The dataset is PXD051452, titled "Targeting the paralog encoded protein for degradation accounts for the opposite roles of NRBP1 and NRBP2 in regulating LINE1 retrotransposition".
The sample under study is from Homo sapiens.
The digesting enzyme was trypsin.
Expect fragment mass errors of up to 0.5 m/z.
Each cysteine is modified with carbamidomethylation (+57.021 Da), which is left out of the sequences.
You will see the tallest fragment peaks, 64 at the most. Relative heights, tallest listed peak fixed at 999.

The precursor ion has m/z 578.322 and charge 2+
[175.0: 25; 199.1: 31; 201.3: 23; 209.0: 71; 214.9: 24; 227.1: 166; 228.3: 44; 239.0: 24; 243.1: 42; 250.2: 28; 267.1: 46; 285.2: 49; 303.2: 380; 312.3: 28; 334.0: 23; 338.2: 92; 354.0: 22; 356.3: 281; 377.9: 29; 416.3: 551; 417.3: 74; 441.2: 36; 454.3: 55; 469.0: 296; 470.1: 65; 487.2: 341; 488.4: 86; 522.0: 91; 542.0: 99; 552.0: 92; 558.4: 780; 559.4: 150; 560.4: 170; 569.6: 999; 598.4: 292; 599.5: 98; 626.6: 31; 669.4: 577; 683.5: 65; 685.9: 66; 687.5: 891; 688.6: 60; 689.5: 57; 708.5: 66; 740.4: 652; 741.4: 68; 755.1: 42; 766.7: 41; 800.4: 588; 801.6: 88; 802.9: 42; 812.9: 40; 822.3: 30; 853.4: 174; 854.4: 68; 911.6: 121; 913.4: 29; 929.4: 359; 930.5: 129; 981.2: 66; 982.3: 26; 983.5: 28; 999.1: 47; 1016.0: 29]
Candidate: (+26.02)-LSELEAALQR (confidence 85%)
Mods: an acetaldehyde adduct on the N-terminus
Calculated mass: 1154.6295 Da
Matched intensity: 83%
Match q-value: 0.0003
Source protein: Keratin, type II cytoskeletal 8 (KRT8, P05787)
Position in protein: 353-362
Species: Homo sapiens
Measured neutral mass: 1154.629 Da
Residues the ladder does not order: L1-S2
Ions assigned: {"y1": 175.0, "y2": 303.2, "y3": 416.3, "y4": 487.2, "y5": 558.4, "y6": 687.5, "y7": 800.4, "y8": 929.4, "b2": 227.1, "b3": 356.3, "b4": 469.0, "b5": 598.4, "b6": 669.4, "b7": 740.4, "b8": 853.4, "y2-18": 285.2, "y8-18": 911.6, "b3-18": 338.2, "a2": 199.1, "a4": 441.2, "p-18^2": 569.6, "y3 iso1": 417.3, "b4 iso1": 470.1, "y5 iso1": 559.4, "b5 iso1": 599.5, "y6 iso1": 688.6, "b7 iso1": 741.4, "y7 iso1": 801.6, "b8 iso1": 854.4, "y8 iso1": 930.5}